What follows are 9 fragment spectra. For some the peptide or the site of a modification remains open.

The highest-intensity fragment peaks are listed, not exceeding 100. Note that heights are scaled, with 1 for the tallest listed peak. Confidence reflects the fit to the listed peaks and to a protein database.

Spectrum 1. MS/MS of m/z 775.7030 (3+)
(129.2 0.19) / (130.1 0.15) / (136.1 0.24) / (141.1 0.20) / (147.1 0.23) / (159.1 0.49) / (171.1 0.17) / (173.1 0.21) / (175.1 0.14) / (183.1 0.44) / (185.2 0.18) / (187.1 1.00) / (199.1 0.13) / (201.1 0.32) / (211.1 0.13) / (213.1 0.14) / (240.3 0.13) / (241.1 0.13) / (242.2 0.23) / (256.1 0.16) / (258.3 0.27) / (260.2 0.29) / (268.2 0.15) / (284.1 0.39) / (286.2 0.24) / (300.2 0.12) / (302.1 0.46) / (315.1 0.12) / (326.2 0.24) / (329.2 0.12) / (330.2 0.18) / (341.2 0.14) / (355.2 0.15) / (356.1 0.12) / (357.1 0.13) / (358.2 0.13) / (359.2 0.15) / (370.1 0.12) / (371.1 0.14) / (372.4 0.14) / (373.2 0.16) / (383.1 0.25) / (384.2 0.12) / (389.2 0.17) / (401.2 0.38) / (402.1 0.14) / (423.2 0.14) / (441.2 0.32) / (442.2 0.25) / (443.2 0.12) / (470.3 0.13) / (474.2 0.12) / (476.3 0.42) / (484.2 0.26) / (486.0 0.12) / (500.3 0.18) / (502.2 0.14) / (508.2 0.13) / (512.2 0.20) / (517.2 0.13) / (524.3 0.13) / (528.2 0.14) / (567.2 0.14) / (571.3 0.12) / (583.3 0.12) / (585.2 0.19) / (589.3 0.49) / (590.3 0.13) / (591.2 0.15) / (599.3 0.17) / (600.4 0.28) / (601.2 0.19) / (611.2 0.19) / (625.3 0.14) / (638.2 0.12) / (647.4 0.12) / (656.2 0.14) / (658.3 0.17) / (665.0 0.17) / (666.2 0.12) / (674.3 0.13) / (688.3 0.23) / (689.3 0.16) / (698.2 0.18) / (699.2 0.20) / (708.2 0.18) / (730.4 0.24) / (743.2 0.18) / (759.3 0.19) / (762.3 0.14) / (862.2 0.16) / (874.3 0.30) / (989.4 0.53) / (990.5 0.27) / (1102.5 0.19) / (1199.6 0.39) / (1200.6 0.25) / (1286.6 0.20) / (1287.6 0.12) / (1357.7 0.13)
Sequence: GEVPCT[Phospho]VTTASPLDDAVLSELK [0.40]; GEVPCTVTTAS[Phospho]PLDDAVLSELK [0.25]; GEVPCTVT[Phospho]TASPLDDAVLSELK [0.20]; GEVPCTVTT[Phospho]ASPLDDAVLSELK [0.15]
These differ only in where the modification sits.
Annotation (top candidate): [(187.1, "b2"), (989.4, "y9"), (159.1, "a2"), (589.3, "y5"), (476.3, "y4"), (1199.6, "y11"), (260.2, "y2"), (600.4, "y11++"), (990.5, "y9 M+1"), (1200.6, "y11 M+1"), (383.1, "b4"), (286.2, "b3"), (730.4, "y14++"), (688.3, "y6"), (147.1, "y1"), (1286.6, "y12"), (1102.5, "y10"), (759.3, "y7"), (743.2, "parent-H3PO4+++"), (389.2, "y3"), (355.2, "a4"), (1357.7, "y13"), (590.3, "y5 M+1"), (571.3, "y5-H2O"), (1287.6, "y12 M+1")]

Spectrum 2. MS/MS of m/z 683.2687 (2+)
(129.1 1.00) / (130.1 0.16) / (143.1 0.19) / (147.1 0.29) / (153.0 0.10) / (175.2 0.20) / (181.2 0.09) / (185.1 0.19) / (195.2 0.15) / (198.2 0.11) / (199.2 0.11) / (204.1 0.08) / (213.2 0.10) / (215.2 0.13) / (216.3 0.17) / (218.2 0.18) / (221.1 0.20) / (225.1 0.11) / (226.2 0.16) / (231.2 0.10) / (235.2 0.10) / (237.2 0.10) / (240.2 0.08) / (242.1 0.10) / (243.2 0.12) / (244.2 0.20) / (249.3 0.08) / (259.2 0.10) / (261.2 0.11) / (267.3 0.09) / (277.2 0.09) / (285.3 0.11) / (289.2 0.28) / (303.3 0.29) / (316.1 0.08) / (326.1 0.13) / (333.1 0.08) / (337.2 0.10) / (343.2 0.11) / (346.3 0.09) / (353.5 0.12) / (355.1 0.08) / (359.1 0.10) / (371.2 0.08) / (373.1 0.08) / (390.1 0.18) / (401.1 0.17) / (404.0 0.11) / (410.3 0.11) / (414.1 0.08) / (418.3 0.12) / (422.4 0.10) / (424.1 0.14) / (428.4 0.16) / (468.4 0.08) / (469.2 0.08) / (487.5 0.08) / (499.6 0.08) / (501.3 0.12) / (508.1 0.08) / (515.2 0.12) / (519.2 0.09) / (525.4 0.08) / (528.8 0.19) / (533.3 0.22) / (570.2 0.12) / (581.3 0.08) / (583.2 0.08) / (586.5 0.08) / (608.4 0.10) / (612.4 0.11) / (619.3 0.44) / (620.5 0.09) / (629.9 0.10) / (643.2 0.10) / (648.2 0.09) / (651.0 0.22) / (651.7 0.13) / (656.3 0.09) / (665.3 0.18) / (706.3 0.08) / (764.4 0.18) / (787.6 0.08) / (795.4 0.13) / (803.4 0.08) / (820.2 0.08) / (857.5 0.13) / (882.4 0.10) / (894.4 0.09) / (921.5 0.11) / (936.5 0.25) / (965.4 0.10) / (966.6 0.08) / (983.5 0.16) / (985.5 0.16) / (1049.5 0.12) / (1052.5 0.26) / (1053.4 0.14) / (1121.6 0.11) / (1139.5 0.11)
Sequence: KSS[Phospho]TSFDDDAGR [0.95]
Annotation: [(619.3, "y11++"), (303.3, "y3"), (1052.5, "y10-H3PO4"), (533.3, "y5"), (175.2, "y1"), (216.3, "b2"), (983.5, "y9"), (1053.4, "y10-H3PO4 M+1"), (795.4, "y7"), (215.2, "y2-NH3"), (418.3, "y4"), (198.2, "b2-H2O"), (285.3, "b3-H3PO4 or y3-H2O"), (1139.5, "y11-H3PO4"), (882.4, "y8"), (965.4, "b9-H3PO4 or y9-H2O"), (355.1, "a3")]

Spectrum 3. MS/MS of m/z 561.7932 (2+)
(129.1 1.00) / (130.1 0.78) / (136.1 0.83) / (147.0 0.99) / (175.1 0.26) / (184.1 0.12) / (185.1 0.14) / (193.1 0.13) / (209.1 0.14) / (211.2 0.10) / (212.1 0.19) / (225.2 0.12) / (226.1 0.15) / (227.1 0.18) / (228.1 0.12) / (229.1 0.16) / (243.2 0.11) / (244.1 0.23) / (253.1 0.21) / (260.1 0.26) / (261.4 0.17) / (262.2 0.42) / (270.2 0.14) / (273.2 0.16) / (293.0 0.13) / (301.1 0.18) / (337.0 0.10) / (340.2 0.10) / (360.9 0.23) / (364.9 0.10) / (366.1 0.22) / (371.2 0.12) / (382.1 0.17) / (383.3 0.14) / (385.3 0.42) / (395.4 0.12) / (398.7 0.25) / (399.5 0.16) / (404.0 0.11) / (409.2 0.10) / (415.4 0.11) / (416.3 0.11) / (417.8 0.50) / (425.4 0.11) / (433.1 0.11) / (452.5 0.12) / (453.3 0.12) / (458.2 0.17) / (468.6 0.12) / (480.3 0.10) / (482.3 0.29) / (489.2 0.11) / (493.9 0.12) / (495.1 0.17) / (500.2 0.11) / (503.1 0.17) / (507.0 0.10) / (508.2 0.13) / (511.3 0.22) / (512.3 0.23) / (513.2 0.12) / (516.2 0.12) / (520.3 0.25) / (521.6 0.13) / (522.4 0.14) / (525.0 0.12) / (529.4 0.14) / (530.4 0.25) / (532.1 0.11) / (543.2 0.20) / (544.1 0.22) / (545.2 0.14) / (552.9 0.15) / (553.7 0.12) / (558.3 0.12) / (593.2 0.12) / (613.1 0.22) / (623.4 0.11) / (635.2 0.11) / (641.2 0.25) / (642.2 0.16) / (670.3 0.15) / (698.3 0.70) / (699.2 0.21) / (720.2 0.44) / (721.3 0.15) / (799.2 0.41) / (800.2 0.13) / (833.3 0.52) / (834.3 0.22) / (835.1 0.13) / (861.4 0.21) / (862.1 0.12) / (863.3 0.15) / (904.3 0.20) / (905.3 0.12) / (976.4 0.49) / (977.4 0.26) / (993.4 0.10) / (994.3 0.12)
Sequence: FAAIS[Phospho]HRIK [0.98]
Annotation: [(129.1, "y1-H2O"), (147.0, "y1"), (833.3, "y6"), (976.4, "b8"), (720.2, "y5"), (262.2, "a3"), (260.1, "y2"), (977.4, "b8 M+1"), (834.3, "y6 M+1"), (904.3, "y7"), (552.9, "parent-H2O++"), (863.3, "b7"), (721.3, "y5 M+1"), (905.3, "y7 M+1"), (243.2, "y2-NH3"), (416.3, "y3")]

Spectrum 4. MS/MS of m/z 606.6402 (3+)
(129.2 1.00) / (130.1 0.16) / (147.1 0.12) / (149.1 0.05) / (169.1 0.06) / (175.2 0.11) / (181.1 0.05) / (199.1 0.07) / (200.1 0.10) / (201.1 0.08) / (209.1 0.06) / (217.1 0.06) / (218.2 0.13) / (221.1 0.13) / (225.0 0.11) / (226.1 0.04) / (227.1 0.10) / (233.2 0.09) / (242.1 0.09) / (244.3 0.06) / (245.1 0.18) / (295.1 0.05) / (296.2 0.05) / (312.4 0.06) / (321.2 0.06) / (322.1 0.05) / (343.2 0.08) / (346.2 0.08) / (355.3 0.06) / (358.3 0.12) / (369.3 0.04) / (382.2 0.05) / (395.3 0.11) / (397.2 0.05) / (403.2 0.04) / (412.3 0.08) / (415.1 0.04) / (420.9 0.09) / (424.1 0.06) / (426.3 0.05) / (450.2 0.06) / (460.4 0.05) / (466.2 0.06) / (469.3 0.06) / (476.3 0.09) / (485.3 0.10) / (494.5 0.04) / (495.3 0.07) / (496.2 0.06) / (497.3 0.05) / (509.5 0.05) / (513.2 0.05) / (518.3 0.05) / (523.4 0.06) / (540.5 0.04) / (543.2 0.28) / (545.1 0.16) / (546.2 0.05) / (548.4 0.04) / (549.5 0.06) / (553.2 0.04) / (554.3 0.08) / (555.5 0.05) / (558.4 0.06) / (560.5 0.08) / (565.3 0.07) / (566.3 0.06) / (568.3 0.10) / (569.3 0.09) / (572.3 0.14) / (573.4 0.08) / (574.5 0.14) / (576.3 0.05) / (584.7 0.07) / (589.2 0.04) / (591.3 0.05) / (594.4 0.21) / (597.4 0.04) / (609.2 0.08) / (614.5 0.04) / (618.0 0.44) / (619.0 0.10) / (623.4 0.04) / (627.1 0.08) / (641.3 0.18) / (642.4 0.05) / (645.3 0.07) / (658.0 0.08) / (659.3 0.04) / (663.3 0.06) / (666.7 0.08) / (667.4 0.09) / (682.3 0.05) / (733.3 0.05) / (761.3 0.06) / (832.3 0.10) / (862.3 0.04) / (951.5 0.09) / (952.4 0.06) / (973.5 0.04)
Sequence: EDIKPPAEAKS[Phospho]PEKAK [0.99]
Annotation: [(129.2, "y1-H2O"), (618.0, "y12-H3PO4++ or y11++"), (245.1, "b2"), (641.3, "y6-H3PO4"), (572.3, "y5"), (218.2, "y2"), (147.1, "y1"), (358.3, "b3"), (200.1, "y2-H2O"), (485.3, "y9-H3PO4++"), (227.1, "b2-H2O"), (420.9, "y8-H3PO4++"), (951.5, "b9"), (476.3, "b9++"), (346.2, "y3"), (554.3, "y5-H2O"), (565.3, "b5-H2O"), (217.1, "a2"), (952.4, "b9 M+1"), (469.3, "b4-NH3"), (642.4, "y6-H3PO4 M+1"), (623.4, "b12-H3PO4++")]

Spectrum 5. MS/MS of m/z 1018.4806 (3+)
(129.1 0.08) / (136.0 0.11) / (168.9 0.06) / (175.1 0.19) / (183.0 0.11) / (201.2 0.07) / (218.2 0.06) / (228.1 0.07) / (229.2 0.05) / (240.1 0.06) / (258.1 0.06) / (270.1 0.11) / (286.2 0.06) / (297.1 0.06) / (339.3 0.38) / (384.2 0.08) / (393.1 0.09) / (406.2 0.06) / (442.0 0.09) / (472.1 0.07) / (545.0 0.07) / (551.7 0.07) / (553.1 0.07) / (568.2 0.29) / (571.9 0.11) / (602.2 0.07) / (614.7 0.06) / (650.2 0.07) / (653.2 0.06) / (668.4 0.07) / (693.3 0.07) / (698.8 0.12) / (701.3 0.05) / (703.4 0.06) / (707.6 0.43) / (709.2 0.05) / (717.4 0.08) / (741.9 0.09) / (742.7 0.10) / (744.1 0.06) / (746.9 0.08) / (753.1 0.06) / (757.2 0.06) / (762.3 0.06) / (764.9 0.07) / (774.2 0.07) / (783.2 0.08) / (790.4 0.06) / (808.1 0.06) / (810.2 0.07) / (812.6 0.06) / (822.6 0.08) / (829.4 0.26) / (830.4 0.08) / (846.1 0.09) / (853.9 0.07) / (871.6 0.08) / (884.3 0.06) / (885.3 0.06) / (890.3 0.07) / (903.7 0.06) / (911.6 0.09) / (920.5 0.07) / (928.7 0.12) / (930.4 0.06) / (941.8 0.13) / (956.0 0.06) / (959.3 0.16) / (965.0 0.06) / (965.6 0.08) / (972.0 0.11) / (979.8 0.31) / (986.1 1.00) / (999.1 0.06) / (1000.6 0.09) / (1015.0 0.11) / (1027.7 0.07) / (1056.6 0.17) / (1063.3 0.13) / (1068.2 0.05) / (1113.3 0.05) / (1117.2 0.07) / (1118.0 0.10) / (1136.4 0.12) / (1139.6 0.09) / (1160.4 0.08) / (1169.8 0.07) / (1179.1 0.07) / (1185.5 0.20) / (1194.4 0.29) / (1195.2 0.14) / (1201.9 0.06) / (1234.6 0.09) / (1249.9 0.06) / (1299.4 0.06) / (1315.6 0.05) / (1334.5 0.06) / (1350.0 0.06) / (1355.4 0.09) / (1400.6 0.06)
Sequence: RVT[Phospho]NDARENEMDENLEQVSGIIGNLR as its M+1 isotope [0.95]
Annotation: [(339.3, "b3-H3PO4"), (568.2, "b5-H3PO4"), (1194.4, "y21++"), (1185.5, "y11"), (175.1, "y1"), (1056.6, "y10"), (959.3, "y17++"), (1063.3, "b17++ or b18-H3PO4++"), (698.8, "b11++"), (1136.4, "b9"), (928.7, "y9"), (270.1, "y2-H2O"), (129.1, "a1 or b2++"), (384.2, "y3-H2O"), (228.1, "a2"), (668.4, "y6-NH3")]

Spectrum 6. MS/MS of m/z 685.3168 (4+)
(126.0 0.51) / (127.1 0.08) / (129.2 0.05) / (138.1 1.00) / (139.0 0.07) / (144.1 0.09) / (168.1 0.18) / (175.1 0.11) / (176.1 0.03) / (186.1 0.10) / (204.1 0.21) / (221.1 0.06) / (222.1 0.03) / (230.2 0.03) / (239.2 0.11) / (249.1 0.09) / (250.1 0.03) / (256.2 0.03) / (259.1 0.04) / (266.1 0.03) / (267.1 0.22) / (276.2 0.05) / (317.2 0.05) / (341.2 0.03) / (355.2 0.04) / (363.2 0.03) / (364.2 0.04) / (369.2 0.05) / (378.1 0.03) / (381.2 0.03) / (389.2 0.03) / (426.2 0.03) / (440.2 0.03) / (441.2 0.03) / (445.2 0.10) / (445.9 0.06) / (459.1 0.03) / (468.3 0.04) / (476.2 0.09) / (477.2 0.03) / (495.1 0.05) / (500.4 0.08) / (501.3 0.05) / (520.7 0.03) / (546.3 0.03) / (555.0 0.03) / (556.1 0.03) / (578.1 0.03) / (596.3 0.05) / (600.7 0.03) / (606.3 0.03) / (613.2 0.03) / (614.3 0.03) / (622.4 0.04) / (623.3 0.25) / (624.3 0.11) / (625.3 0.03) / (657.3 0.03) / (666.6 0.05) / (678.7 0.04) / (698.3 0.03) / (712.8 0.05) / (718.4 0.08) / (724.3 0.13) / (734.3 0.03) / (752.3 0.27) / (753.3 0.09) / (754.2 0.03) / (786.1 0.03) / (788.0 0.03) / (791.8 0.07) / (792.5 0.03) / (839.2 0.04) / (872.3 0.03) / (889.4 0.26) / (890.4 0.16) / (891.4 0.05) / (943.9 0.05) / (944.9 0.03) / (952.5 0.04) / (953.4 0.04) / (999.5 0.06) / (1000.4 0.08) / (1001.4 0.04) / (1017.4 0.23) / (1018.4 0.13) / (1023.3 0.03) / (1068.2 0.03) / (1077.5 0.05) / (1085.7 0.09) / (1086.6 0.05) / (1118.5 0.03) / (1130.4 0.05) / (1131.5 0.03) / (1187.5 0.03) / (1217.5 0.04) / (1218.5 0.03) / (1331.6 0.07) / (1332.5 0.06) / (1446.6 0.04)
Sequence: LDCRHENNT[Phospho]KDNSIQHEFSLTR as its M+1 isotope [0.65]; LDCRHENNT[Phospho]KDN[Deamidated]SIQHEFSLTR [0.10]; LDCRHENN[Deamidated]T[Phospho]KDNSIQHEFSLTR [0.10]; LDCRHEN[Deamidated]NT[Phospho]KDNSIQHEFSLTR [0.10]
The 1 Da shift has two readings: isotope or deamidation.
Annotation (top candidate): [(752.3, "y6"), (889.4, "y7"), (623.3, "y5"), (1017.4, "y8"), (890.4, "y7 M+1"), (1018.4, "y8 M+1"), (724.3, "y12++"), (624.3, "y5 M+1"), (175.1, "y1"), (445.2, "y7++"), (753.3, "y6 M+1"), (476.2, "y4"), (1000.4, "y8-NH3"), (1331.6, "y11"), (999.5, "y8-H2O"), (1332.5, "y11 M+1"), (1130.4, "y9"), (276.2, "y2"), (1217.5, "y10"), (1001.4, "y8-NH3 M+1"), (1446.6, "y12"), (259.1, "y2-NH3"), (1218.5, "y10 M+1"), (734.3, "y6-H2O"), (477.2, "y4 M+1"), (872.3, "y7-NH3"), (389.2, "y3")]

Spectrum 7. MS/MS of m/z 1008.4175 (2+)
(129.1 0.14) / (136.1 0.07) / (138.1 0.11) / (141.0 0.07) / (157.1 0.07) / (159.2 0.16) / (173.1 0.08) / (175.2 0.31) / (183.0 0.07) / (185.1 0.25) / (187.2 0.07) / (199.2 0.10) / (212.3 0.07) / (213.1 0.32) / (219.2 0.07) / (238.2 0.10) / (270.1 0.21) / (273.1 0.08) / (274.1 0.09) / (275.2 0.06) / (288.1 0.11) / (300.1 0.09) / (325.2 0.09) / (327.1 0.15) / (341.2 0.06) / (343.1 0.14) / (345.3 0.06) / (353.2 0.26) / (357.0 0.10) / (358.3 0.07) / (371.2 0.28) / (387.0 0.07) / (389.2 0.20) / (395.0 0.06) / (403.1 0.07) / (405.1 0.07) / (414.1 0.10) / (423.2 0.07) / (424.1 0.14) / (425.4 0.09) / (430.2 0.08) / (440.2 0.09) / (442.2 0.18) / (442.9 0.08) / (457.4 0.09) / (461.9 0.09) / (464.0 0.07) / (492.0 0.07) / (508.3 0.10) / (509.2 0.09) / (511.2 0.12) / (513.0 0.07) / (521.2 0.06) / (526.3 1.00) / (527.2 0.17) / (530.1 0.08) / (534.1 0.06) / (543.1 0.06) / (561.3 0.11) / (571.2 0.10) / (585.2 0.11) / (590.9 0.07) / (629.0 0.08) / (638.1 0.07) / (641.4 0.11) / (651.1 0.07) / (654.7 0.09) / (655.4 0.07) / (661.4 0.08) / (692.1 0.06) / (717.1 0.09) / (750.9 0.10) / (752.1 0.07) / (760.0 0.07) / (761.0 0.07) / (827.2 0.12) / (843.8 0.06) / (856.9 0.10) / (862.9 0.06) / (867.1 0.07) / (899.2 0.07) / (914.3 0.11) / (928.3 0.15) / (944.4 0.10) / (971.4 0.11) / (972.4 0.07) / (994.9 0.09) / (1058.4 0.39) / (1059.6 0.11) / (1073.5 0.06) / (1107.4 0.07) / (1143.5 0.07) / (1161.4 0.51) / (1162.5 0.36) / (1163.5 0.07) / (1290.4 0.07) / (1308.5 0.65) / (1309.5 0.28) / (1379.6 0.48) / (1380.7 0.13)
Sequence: VS[Phospho]PDGTAFCSGSWDHTLR [0.65]; VSPDGT[Phospho]AFCSGSWDHTLR [0.30]
These differ only in where the modification sits.
Annotation (top candidate): [(526.3, "y4"), (1308.5, "y11"), (1161.4, "y10"), (1379.6, "y12"), (1058.4, "y9"), (1162.5, "y10 M+1"), (175.2, "y1"), (371.2, "y3-H2O"), (1309.5, "y11 M+1"), (270.1, "y2-H2O"), (389.2, "y3"), (527.2, "y4 M+1"), (159.2, "imm. W"), (1380.7, "y12 M+1"), (641.4, "y5"), (971.4, "y8"), (288.1, "y2"), (1059.6, "y9 M+1"), (914.3, "y7"), (654.7, "y11++"), (972.4, "y8 M+1"), (1143.5, "y10-H2O"), (157.1, "y1-H2O"), (1290.4, "y11-H2O")]

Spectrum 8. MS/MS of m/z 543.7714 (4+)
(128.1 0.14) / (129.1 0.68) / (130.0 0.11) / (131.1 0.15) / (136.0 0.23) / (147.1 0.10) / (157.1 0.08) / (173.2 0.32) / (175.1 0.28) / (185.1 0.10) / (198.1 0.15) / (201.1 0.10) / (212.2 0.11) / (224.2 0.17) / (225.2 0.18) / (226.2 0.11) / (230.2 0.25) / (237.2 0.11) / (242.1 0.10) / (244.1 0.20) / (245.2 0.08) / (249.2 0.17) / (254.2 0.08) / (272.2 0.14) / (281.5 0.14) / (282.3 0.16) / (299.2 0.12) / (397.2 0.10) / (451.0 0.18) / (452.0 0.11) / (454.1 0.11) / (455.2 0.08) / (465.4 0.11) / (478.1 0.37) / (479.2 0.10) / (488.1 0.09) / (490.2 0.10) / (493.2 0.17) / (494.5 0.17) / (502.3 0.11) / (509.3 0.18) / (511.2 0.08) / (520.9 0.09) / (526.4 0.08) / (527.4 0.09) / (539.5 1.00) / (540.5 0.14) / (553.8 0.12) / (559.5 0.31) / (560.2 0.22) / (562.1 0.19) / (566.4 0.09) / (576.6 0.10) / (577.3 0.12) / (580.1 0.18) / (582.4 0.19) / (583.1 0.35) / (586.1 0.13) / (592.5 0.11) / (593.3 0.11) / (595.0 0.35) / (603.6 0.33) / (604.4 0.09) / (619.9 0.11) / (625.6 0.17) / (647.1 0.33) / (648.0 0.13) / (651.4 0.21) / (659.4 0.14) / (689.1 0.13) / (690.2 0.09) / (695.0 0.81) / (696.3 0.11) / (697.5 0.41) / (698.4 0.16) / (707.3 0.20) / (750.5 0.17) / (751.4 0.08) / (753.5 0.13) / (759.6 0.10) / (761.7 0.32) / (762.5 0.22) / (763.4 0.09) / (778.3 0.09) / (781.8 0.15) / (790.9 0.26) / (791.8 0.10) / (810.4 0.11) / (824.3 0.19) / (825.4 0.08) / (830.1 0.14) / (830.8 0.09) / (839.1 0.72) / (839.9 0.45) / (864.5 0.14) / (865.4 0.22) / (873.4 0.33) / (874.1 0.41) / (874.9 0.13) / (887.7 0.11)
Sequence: VTKS[Phospho]PGETSKPRPFAGGGYR [0.98]
Annotation: [(839.1, "y16++"), (697.5, "y13++"), (478.1, "b4-H2O"), (603.6, "y11++"), (647.1, "y12++"), (761.7, "y14++"), (173.2, "a2"), (175.1, "y1"), (136.0, "imm. Y"), (824.3, "y8"), (580.1, "y6"), (509.3, "y5"), (479.2, "b4-H2O M+1"), (201.1, "b2"), (825.4, "y8 M+1")]

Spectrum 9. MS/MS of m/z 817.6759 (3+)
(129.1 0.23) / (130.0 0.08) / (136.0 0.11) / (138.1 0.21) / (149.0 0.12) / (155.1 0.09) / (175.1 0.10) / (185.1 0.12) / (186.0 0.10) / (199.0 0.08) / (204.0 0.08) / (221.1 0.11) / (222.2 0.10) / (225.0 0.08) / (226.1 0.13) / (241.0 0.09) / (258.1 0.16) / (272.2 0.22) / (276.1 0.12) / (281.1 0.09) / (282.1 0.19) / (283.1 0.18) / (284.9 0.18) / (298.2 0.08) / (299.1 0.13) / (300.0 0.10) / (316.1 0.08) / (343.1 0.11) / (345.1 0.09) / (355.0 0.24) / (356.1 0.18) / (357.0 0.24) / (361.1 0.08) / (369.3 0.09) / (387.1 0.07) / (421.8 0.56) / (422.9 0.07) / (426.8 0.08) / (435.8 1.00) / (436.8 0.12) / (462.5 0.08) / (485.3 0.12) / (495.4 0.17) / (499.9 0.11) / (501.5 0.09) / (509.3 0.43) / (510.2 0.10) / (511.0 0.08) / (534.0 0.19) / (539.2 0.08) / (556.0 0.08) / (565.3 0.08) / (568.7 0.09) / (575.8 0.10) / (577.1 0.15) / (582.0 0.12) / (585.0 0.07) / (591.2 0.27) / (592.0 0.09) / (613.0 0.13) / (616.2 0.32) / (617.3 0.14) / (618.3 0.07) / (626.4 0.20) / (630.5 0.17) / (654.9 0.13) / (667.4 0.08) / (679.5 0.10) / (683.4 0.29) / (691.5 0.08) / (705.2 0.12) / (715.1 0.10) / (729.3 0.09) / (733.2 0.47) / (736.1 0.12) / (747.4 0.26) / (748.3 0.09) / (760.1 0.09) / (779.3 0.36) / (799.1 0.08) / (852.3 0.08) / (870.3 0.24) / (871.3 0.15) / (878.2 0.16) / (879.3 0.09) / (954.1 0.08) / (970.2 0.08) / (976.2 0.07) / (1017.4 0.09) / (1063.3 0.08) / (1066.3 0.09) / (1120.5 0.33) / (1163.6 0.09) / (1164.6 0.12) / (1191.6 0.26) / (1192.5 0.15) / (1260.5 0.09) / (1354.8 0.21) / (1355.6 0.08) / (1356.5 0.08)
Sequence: TRENECHFY[Phospho]AGGQVYPGEASR [0.50]; TRENECHFYAGGQVY[Phospho]PGEASR [0.25]; TRENECHFYAGGQVYPGEAS[Phospho]R [0.20]
These differ only in where the modification sits.
Annotation (top candidate): [(435.8, "b7++"), (733.2, "b6"), (509.3, "b8++"), (779.3, "y7"), (1120.5, "y11"), (616.2, "y6"), (1191.6, "y12"), (870.3, "b7"), (258.1, "b2"), (1192.5, "y12 M+1"), (871.3, "b7 M+1"), (617.3, "y6 M+1"), (136.0, "imm. Y"), (175.1, "y1"), (1260.5, "b9"), (1017.4, "b8"), (852.3, "b7-H2O"), (316.1, "y3-NH3 or b5++"), (387.1, "b3"), (976.2, "y17++")]

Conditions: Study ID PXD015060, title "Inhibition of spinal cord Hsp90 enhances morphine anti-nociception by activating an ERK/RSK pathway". The specimen is from Mus musculus. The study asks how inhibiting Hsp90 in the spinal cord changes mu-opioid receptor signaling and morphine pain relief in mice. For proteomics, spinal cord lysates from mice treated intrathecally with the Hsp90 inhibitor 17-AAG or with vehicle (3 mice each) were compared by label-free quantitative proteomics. Measured on Orbitrap Fusion Lumos. Expect fragment mass errors of up to 0.5 m/z.